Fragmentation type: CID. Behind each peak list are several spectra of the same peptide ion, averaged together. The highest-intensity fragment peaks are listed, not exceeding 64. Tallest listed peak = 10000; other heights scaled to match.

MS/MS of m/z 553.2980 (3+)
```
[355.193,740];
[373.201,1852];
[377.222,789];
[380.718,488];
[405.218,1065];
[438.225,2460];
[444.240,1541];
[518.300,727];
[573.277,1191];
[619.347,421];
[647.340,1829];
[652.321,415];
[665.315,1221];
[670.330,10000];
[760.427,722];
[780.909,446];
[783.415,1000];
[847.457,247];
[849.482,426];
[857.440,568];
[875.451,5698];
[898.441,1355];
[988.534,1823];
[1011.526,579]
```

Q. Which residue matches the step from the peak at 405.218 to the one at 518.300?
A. The peaks are 113.082 apart, matching leucine or isoleucine (L/I) with residue mass 113.084.

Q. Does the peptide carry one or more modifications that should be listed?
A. No reportable modification.

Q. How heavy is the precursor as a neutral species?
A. Mass (neutral) 1656.872 Da, computed as (m/z − 1.00728) × 3.

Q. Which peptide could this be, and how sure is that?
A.
* PLGHLELDLPEAPEK, probability 99%

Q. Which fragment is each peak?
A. y6 = 670.330, b8 = 875.451, b8²⁺ = 438.225, y3 = 373.201, b6 = 647.340, b9 = 988.534, y4 = 444.240, y8 = 898.441, y5 = 573.277, b4 = 405.218, y7 = 783.415, a4 = 377.222, y3-H2O = 355.193, b5 = 518.300, b7 = 760.427, y9 = 1011.526, b8-H2O = 857.440, b7²⁺ = 380.718, y14²⁺ = 780.909, a6 = 619.347, y6-H2O = 652.321, a8 = 847.457

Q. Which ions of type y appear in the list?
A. y3, y4, y5, y6, y7, y8, y9 and y14.

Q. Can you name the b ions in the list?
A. b4, b5, b6, b7, b8 and b9.

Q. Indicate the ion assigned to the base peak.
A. m/z 670.330 corresponds to y6, i.e. the last 6 residues (PEAPEK), charge 1+.

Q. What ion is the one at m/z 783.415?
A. The peak at m/z 783.415 belongs to y7, i.e. the last 7 residues (LPEAPEK), charge 1+.